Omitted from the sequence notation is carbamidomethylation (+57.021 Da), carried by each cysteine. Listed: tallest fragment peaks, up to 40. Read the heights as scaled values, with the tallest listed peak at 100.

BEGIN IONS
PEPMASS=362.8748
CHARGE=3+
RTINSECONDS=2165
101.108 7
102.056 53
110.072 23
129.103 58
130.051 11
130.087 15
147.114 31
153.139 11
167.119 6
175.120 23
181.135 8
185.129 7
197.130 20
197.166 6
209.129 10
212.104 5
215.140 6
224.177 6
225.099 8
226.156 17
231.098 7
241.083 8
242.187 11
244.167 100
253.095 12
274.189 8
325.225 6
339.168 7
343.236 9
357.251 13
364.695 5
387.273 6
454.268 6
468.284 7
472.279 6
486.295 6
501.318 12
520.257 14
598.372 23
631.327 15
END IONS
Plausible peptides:
1. KLTEEELPK - 99%
Error: +5.3 ppm
Source protein: Mitochondrial 54S ribosomal protein MRP49 (CAALFM_C702120CA, Q5AH35)
Protein positions: 138-146
Taxon: Candida albicans
Stretches of unproven order: K1-L2
Matched peaks: 101.108 is a1, 102.056 is E immonium, 129.103 is y1-H2O, 130.087 is y1-NH3, 147.114 is y1, 224.177 is b2-H2O, 226.156 is y2-H2O, 242.187 is b2, 244.167 is y2, 325.225 is b3-H2O, 343.236 is b3, 357.251 is y3, 454.268 is b4-H2O, 468.284 is y4-H2O, 472.279 is b4, 486.295 is y4

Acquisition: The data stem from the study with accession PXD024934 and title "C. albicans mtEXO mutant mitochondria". The biological source of the sample is Candida albicans. Proteolysis was carried out with trypsin. Instrument = LTQ Orbitrap Elite; fragmentation = HCD.